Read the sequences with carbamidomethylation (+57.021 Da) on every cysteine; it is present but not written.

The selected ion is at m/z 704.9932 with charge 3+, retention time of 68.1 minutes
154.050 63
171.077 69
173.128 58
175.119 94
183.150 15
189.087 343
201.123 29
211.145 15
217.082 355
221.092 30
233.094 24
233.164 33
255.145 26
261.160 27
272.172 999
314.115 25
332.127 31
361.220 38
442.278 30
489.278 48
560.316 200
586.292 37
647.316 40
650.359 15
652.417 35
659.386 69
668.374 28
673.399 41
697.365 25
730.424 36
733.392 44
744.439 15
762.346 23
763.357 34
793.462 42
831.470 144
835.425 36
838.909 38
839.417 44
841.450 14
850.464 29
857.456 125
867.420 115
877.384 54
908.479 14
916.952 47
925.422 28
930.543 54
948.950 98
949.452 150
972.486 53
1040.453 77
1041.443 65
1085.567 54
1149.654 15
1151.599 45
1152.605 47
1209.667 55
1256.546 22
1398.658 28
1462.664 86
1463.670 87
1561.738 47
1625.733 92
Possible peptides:
1) SEYGGYFSHLDPLM[Oxidation]LDPR [near certain]
Calculated monoisotopic mass: 2111.9622 Da | Cleavages seen: 9 of 17 | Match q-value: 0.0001 | Observed mass: 2111.958 Da
Peak annotations:
- 175.119: y1
- 183.150: internal PL-CO
- 189.087: a2
- 211.145: internal PL
- 217.082: b2
- 221.092: internal YG
- 255.145: y2-NH3
- 272.172: y2
- 586.292: internal PLM[Oxidation]LD
- 647.316: y5
- 793.462: y7-CH4SO
- 835.425: y15-CH4SO^2
- 838.909: y14^2
- 839.417: y14^2 isotope
- 857.456: y7
- 867.420: y15^2
- 908.479: y8-CH4SO
- 916.952: y16-CH4SO^2
- 948.950: y16^2
- 949.452: y16^2 isotope
- 972.486: y8
- 1085.567: y9

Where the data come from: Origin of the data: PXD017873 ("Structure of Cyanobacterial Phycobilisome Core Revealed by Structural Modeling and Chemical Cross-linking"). Sample organism: Synechocystis sp. PCC 6803 substr. GT-S. The study aims to model the structure of the cyanobacterial phycobilisome core and its coupling to the photosystems. Isolated phycobilisome core preparations were cross-linked with an isotope-coded cross-linker, and the cross-links were identified by mass spectrometry. The cross-link restraints were combined with homology modeling. Conditions of this sample: treatment: BS3 chemical cross-linking. Digestion enzyme: trypsin. MS instrument: Q Exactive HF.